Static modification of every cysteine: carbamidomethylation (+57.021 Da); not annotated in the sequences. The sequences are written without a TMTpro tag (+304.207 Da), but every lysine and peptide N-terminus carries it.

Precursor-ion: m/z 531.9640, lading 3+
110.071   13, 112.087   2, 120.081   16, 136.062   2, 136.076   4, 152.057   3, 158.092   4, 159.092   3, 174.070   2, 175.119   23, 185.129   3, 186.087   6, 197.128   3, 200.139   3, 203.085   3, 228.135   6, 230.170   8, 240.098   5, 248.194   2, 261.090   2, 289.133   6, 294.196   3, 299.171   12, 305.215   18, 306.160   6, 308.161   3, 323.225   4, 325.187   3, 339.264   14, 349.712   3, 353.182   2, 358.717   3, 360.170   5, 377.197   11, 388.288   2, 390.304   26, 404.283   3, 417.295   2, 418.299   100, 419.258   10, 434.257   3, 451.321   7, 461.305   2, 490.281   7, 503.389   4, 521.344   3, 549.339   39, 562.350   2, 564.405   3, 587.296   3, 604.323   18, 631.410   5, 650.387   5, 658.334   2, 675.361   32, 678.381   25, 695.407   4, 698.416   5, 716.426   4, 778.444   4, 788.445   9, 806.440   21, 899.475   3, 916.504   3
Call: LMEQLANLAMR 0.85; LMEQLANIAMR 0.10
Mass alone cannot separate the I and L versions.
Modified residues: only the fixed ones
Molecular formula: C62[13C]7H121N17[15N]2O19S2
Calculated mass: 1592.8703 Da
Explained intensity: 73%
Bonds covered: 10 of 10
Observed mass: 1592.870 Da
Order not shown by the fragments: none
Labelled peaks, assuming the first:
112.087 R-NH3 immonium
158.092 y1-NH3
175.119 y1
185.129 int LA
186.087 int AN
200.139 int NL-CO
203.085 int AM
228.135 int NL
261.090 int ME
289.133 y2-NH3
299.171 int LAN
305.215 tag ion
306.160 y2
360.170 y3-NH3
377.197 y3
390.304 a1
418.299 b1
490.281 y4
521.344 a2
549.339 b2
587.296 y5-NH3
604.323 y5
650.387 a3
658.334 y6-NH3
675.361 y6
678.381 b3
778.444 a4
788.445 y7
806.440 b4
899.475 y8-NH3
916.504 y8

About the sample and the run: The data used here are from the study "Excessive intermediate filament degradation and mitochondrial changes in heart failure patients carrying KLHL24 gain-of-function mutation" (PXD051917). Derived from Homo sapiens. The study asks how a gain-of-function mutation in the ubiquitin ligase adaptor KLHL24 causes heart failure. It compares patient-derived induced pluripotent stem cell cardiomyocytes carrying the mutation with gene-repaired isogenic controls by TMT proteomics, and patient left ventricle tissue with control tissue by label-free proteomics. Cleaved with trypsin. Fragmentation: HCD; instrument: Orbitrap Exploris 480.